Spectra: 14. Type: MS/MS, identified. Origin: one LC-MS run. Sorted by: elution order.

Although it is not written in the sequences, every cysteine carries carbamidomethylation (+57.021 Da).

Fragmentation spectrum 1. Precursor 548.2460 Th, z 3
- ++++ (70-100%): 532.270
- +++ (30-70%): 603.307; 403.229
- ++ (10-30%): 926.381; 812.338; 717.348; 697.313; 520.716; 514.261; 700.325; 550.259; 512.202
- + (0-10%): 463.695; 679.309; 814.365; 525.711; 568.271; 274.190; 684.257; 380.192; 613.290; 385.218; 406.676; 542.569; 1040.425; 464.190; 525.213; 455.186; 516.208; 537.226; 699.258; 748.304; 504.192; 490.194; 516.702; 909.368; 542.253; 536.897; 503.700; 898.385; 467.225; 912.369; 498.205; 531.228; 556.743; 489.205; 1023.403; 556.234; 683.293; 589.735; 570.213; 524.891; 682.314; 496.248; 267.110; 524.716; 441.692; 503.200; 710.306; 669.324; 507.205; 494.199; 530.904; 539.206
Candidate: IEHSTEDNNAEEVR
Chance of being right: 99%
Modifications: none; Formula: C65H103N21O29; Calculated monoisotopic mass: 1641.7231 Da
Matched peaks:
m/z 532.270: y4
m/z 603.307: y5
m/z 403.229: y3
m/z 926.381: b8
m/z 812.338: b7
m/z 717.348: y6
m/z 697.313: b6
m/z 520.716: b9++
m/z 514.261: y4-H2O
m/z 700.325: y6-NH3
m/z 550.259: b5-H2O
m/z 512.202: b9-NH3++
m/z 463.695: b8++
m/z 679.309: b6-H2O
m/z 814.365: y7-NH3
m/z 568.271: b5
m/z 274.190: y2
m/z 380.192: b3
m/z 385.218: y3-H2O
m/z 406.676: b7++
m/z 542.569: precursor-NH3+++
m/z 1040.425: b9
m/z 455.186: b8-NH3++
m/z 898.385: a8
m/z 467.225: b4
m/z 1023.403: b9-NH3
m/z 556.234: b10++
m/z 267.110: int(EH)

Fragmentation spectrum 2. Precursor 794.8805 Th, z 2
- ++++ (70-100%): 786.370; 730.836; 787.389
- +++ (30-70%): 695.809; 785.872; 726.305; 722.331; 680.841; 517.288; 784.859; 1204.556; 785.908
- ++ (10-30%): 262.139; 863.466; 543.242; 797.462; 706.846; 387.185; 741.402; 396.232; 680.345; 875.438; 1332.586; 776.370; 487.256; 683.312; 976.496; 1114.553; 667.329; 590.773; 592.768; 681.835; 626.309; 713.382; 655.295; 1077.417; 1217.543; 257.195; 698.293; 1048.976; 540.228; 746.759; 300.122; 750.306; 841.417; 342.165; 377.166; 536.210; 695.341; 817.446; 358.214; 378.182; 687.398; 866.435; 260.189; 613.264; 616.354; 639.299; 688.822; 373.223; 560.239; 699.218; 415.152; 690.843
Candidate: KKDYNTIWYDDK
Chance of being right: 99%
Modifications: none; Formula: C73H105N17O23; Calculated monoisotopic mass: 1587.7569 Da
Matched peaks:
m/z 786.370: precursor-NH3++
m/z 730.836: y11++
m/z 785.872: precursor-H2O++
m/z 726.305: y5
m/z 722.331: y11-NH3++
m/z 262.139: y2
m/z 863.466: b7
m/z 1332.586: y10
m/z 1217.543: y9
m/z 257.195: b2
m/z 540.228: y4
m/z 377.166: y3

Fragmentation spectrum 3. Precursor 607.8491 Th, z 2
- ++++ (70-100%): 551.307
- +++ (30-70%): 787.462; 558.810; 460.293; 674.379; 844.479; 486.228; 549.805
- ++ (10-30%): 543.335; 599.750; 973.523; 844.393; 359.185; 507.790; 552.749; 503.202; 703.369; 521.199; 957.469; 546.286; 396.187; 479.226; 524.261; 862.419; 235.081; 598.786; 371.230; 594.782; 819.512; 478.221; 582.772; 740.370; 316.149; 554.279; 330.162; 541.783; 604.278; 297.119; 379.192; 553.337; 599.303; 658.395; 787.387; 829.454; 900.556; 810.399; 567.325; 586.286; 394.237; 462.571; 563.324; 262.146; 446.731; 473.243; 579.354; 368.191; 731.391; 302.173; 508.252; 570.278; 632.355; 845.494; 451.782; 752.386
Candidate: IKEINELEVK
Chance of being right: 90%
Modifications: none; Formula: C54H95N13O18; Calculated monoisotopic mass: 1213.6918 Da
Matched peaks:
m/z 551.307: y9++
m/z 844.479: y7
m/z 973.523: y8
m/z 371.230: b3
m/z 731.391: y6

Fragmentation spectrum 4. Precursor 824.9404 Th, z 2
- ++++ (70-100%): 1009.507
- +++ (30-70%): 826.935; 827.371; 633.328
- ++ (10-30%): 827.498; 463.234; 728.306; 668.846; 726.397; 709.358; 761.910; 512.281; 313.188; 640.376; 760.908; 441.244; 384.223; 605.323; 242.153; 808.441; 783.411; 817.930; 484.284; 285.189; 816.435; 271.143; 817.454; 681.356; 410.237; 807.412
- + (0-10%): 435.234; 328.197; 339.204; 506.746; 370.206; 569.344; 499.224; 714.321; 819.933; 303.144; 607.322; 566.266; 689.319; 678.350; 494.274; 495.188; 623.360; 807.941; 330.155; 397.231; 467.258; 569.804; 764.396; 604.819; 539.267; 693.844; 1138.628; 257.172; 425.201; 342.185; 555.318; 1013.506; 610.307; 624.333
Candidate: AGALAGAKPEQAFYVR
Chance of being right: 90%
Modifications: none; Formula: C75H117N21O21; Calculated monoisotopic mass: 1647.8733 Da
Matched peaks:
m/z 1009.507: y8
m/z 633.328: y11++
m/z 668.846: y12++
m/z 512.281: b7
m/z 313.188: b4
m/z 640.376: b8
m/z 760.908: y14++
m/z 441.244: b6
m/z 384.223: b5
m/z 783.411: y6
m/z 484.284: a7
m/z 285.189: a4
m/z 816.435: precursor-NH3++
m/z 328.197: int(AGAK)
m/z 494.274: b7-H2O
m/z 604.819: y10++
m/z 624.333: y11-H2O++

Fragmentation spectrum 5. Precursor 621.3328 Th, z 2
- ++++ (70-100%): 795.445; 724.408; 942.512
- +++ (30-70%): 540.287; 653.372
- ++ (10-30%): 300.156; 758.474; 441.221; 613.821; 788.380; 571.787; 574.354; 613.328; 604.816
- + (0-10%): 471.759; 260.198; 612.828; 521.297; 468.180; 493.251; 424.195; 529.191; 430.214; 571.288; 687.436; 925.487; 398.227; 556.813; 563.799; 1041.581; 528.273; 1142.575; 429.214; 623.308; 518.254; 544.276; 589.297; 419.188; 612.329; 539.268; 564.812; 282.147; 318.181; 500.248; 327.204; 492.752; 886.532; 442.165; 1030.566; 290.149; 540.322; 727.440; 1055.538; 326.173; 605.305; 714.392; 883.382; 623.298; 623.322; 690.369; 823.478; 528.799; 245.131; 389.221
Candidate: EAVFAAIVHER
Chance of being right: 99%
Modifications: none; Formula: C56H88N16O16; Calculated monoisotopic mass: 1240.6564 Da
Matched peaks:
m/z 795.445: y7
m/z 724.408: y6
m/z 942.512: y8
m/z 540.287: y4
m/z 653.372: y5
m/z 300.156: b3
m/z 441.221: y3
m/z 471.759: y8++
m/z 521.297: y9++
m/z 424.195: y3-NH3
m/z 571.288: b6-H2O
m/z 925.487: y8-NH3
m/z 398.227: y7++
m/z 556.813: y10++
m/z 1041.581: y9
m/z 429.214: b4-H2O
m/z 518.254: b5
m/z 589.297: b6
m/z 612.329: precursor-H2O++
m/z 282.147: b3-H2O
m/z 318.181: y5-H2O++
m/z 500.248: b5-H2O
m/z 290.149: int(FAA)
m/z 389.221: y7-H2O++

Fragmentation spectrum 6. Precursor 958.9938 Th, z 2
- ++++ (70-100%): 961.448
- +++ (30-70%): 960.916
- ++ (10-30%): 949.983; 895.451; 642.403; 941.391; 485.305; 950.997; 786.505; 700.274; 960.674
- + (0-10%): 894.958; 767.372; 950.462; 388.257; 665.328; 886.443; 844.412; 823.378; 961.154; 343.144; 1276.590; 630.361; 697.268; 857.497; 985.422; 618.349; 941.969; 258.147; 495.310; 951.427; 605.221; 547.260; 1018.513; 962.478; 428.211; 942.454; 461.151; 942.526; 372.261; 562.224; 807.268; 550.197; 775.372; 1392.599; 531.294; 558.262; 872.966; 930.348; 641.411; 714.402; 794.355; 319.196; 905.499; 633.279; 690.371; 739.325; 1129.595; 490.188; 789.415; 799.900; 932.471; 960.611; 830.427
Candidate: SSWEAPLKDFDRPLQK
Chance of being right: 90%
Modifications: none; Formula: C87H133N23O26; Calculated monoisotopic mass: 1915.9792 Da
Matched peaks:
m/z 949.983: precursor-H2O++
m/z 485.305: y4
m/z 388.257: y3
m/z 343.144: b3-H2O
m/z 1276.590: b11
m/z 630.361: y10++
m/z 258.147: y2-NH3
m/z 1018.513: y8
m/z 641.411: y5
m/z 714.402: y12++
m/z 1129.595: y9-NH3
m/z 490.188: b4

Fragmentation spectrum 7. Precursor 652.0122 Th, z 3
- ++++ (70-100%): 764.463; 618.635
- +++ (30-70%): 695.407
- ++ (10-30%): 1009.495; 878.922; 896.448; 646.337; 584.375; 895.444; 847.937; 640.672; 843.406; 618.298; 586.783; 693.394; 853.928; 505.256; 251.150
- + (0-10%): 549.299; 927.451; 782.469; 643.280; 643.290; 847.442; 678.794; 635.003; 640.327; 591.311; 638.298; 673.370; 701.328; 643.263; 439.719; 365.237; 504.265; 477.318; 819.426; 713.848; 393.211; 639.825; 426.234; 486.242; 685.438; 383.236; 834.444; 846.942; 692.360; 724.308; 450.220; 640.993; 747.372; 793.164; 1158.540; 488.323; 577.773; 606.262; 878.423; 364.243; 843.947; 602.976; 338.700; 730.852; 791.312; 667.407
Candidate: IHLLSESDNYPTPALVGK
Chance of being right: 90%
Modifications: none; Formula: C88H140N22O28; Calculated monoisotopic mass: 1953.0207 Da
Matched peaks:
m/z 764.463: y8-H2O
m/z 1009.495: b9
m/z 646.337: precursor-NH3+++
m/z 584.375: y6
m/z 895.444: b8
m/z 586.783: b10++
m/z 693.394: b6
m/z 505.256: b9++
m/z 251.150: b2
m/z 782.469: y8
m/z 477.318: b4
m/z 577.773: b10-H2O++
m/z 730.852: y14-NH3++
m/z 667.407: y7-H2O

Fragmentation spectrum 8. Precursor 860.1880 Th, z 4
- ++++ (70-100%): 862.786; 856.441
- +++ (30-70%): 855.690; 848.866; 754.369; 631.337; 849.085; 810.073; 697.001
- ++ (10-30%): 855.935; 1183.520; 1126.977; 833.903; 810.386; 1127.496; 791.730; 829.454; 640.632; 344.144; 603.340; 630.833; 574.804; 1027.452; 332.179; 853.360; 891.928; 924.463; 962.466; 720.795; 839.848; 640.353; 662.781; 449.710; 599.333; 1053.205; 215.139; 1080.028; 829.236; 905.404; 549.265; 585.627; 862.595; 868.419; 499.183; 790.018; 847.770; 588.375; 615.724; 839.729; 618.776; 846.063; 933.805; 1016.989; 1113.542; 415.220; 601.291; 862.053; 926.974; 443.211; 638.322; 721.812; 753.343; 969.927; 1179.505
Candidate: IRPNIQLDDITAGIHNNYELHLEQVEQHK
Chance of being right: 90%
Modifications: none; Formula: C150H237N45O48; Calculated monoisotopic mass: 3436.7488 Da
Matched peaks:
m/z 855.690: precursor-H2O++++
m/z 631.337: b11-H2O++
m/z 810.073: b21+++
m/z 855.935: precursor-NH3++++
m/z 833.903: y13++
m/z 791.730: y20+++
m/z 829.454: b15++
m/z 344.144: int(LDD)
m/z 630.833: y10++
m/z 640.353: y5
m/z 1080.028: y18++
m/z 868.419: y22+++
m/z 847.770: b22+++

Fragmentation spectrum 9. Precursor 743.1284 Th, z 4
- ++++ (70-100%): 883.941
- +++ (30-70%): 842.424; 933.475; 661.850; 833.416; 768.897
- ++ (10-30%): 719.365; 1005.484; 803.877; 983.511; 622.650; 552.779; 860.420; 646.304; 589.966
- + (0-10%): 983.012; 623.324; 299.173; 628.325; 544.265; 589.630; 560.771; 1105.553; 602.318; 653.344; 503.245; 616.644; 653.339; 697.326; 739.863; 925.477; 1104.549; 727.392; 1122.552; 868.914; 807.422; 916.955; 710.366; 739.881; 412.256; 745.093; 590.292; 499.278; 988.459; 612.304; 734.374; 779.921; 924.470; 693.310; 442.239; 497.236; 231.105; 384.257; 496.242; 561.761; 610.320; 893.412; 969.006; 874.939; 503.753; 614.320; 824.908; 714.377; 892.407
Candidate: IANLSEVDYVVTEVDPSDEKLQSYKK
Chance of being right: 99%
Modifications: none; Formula: C131H209N31O47; Calculated monoisotopic mass: 2968.4917 Da
Matched peaks:
m/z 883.941: y15++
m/z 842.424: b8
m/z 933.475: y16++
m/z 661.850: y11++
m/z 833.416: y14++
m/z 768.897: y13++
m/z 719.365: y12++
m/z 1005.484: b9
m/z 983.511: y17++ isotope
m/z 622.650: y16+++
m/z 589.966: y15+++ isotope
m/z 983.012: y17++
m/z 299.173: b3
m/z 628.325: b6
m/z 589.630: y15+++
m/z 1105.553: b10 isotope
m/z 653.339: y11-NH3++
m/z 1104.549: b10
m/z 727.392: b7
m/z 710.366: b7-NH3
m/z 412.256: b4
m/z 499.278: b5
m/z 988.459: b9-NH3
m/z 924.470: y16-H2O++
m/z 384.257: a4
m/z 610.320: b6-H2O
m/z 874.939: y15-H2O++
m/z 824.908: y14-NH3++

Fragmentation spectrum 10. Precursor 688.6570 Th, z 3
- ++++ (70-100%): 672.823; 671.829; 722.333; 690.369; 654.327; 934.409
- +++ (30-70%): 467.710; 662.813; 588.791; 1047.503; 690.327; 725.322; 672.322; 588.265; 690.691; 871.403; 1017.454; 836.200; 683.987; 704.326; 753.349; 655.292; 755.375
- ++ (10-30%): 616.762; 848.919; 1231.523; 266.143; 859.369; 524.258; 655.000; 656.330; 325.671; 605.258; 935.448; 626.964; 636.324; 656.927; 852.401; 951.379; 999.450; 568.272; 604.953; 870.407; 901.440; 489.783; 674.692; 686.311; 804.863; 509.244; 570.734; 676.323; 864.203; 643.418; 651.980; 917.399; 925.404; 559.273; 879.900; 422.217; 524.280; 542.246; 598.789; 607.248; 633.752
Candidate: EKSDVYPDLFDTMYVNK
Chance of being right: 90%
Modifications: none; Formula: C93H138N20O31S; Calculated monoisotopic mass: 2062.9558 Da
Matched peaks:
m/z 671.829: y11++
m/z 722.333: b6
m/z 654.327: y5
m/z 934.409: b8
m/z 467.710: b8++
m/z 662.813: y11-H2O++
m/z 588.791: b10-H2O++
m/z 1047.503: b9
m/z 588.265: int(PDLFD)
m/z 1017.454: y8
m/z 704.326: b6-H2O
m/z 753.349: y12++
m/z 655.292: b11++
m/z 755.375: y6
m/z 524.258: b9++
m/z 852.401: y7-H2O
m/z 999.450: y8-H2O
m/z 870.407: y7
m/z 509.244: y8++
m/z 917.399: b8-NH3
m/z 559.273: b5
m/z 542.246: b5-NH3

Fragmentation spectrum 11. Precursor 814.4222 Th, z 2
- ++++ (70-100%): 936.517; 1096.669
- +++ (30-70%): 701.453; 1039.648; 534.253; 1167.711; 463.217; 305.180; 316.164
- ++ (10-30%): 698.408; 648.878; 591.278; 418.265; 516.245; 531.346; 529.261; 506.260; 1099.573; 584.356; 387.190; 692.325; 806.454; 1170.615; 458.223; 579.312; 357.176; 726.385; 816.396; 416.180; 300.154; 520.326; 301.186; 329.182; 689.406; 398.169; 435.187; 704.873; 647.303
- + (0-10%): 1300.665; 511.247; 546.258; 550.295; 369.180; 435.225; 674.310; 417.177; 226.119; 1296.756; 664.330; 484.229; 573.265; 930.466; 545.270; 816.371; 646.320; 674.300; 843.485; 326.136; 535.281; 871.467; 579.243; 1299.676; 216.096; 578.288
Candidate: GSAIEAYPLFGFDLK
Chance of being right: 99%
Modifications: none; Formula: C78H114N16O22; Calculated monoisotopic mass: 1626.8294 Da
Matched peaks:
m/z 936.517: y8
m/z 529.261: b6
m/z 1099.573: y9
m/z 692.325: b7
m/z 1170.615: y10
m/z 458.223: b5
m/z 579.312: y5
m/z 726.385: y6
m/z 301.186: a4
m/z 329.182: b4
m/z 511.247: b6-H2O
m/z 550.295: y9++
m/z 674.310: b7-H2O
m/z 664.330: a7
m/z 1299.676: y11
m/z 216.096: b3

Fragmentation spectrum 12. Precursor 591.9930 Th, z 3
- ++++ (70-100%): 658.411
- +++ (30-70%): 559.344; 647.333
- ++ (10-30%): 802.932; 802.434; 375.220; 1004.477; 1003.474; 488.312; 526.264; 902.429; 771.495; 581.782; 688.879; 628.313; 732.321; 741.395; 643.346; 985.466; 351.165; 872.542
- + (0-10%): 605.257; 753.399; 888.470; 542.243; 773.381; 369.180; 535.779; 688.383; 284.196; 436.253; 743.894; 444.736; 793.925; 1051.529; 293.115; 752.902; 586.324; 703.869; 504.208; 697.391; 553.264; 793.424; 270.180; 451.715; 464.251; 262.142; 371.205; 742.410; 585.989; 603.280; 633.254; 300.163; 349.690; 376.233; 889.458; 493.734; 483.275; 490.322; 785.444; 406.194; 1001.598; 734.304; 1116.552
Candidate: GLVEKDMETIVALIDK
Chance of being right: 99%
Modifications: none; Formula: C78H136N18O26S; Calculated monoisotopic mass: 1772.9594 Da
Matched peaks:
m/z 658.411: y6
m/z 559.344: y5
m/z 802.932: y14++ isotope
m/z 802.434: y14++
m/z 375.220: y3
m/z 1004.477: b9 isotope
m/z 1003.474: b9
m/z 488.312: y4
m/z 902.429: b8
m/z 771.495: y7
m/z 985.466: b9-H2O
m/z 872.542: y8
m/z 753.399: y13++ isotope
m/z 773.381: b7
m/z 688.383: y12++
m/z 284.196: int(IVA)
m/z 743.894: y13-H2O++
m/z 793.925: y14-NH3++
m/z 752.902: y13++
m/z 586.324: precursor-NH3+++
m/z 504.208: int(EKDM)
m/z 793.424: y14-H2O++
m/z 270.180: b3
m/z 451.715: b8++
m/z 262.142: y2
m/z 585.989: precursor-H2O+++
m/z 493.734: b9-NH3++
m/z 1001.598: y9
m/z 1116.552: b10

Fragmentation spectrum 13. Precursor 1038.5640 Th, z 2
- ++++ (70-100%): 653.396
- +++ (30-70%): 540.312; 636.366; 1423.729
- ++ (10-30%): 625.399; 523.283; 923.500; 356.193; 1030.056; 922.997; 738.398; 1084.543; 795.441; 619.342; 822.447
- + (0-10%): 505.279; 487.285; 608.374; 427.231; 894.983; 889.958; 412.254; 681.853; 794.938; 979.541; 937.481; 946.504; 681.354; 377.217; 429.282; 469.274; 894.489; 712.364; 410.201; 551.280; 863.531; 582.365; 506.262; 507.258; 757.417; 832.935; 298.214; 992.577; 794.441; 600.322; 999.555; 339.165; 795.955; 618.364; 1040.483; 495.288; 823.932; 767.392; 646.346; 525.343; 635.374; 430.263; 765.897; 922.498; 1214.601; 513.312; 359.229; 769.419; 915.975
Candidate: ALINQLPLEFDGFIQMVK
Chance of being right: 99%
Modifications: none; Formula: C97H154N22O26S; Calculated monoisotopic mass: 2075.1125 Da
Matched peaks:
m/z 653.396: b6
m/z 540.312: b5
m/z 636.366: b6-NH3
m/z 1423.729: y12
m/z 625.399: a6
m/z 523.283: b5-NH3
m/z 356.193: int(INQ)
m/z 1030.056: precursor-NH3++
m/z 1084.543: y9
m/z 822.447: y7
m/z 505.279: y4
m/z 889.958: y15++
m/z 412.254: b4
m/z 937.481: y8
m/z 946.504: y16++
m/z 377.217: y3
m/z 469.274: int(LINQ)
m/z 712.364: y12++
m/z 863.531: b8
m/z 832.935: y14++
m/z 298.214: b3
m/z 992.577: b9
m/z 618.364: y5
m/z 823.932: y14-H2O++

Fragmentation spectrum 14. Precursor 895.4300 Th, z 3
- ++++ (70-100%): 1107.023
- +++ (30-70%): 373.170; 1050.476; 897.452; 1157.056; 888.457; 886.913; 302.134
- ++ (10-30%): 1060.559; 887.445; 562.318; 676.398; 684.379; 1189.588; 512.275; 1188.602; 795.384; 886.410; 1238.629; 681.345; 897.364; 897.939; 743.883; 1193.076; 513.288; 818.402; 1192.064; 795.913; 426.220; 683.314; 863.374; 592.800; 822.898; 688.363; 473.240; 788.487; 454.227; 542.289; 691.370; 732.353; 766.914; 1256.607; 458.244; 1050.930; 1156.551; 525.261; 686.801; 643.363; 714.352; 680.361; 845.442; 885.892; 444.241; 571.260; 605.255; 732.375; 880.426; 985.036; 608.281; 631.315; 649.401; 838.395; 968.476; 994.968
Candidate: TAEAVIDGYFHTGDIGEIDSEGFLK
Chance of being right: 90%
Modifications: none; Formula: C120H178N28O42; Calculated monoisotopic mass: 2683.2653 Da
Matched peaks:
m/z 1107.023: y20++
m/z 373.170: b4
m/z 1050.476: y19++
m/z 302.134: b3
m/z 1189.588: y11-H2O
m/z 795.384: y7
m/z 1192.064: y22++
m/z 454.227: b5-H2O
m/z 732.353: y14-NH3++
m/z 1256.607: y23++
m/z 1156.551: y21++
m/z 680.361: y6

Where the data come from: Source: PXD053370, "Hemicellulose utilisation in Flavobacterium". The sample was taken from Flavobacterium sp. F52. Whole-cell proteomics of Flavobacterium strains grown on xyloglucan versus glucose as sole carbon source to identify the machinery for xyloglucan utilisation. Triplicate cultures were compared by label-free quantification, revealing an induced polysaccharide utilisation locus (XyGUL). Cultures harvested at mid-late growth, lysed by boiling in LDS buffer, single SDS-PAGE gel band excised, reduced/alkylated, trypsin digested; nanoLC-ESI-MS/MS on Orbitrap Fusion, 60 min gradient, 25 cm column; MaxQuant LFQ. Sample details: strain: DSM2064 (UW101); material: whole cells; medium: minimal A medium with xyloglucan. The digesting enzyme was trypsin. Data acquired on Orbitrap Fusion.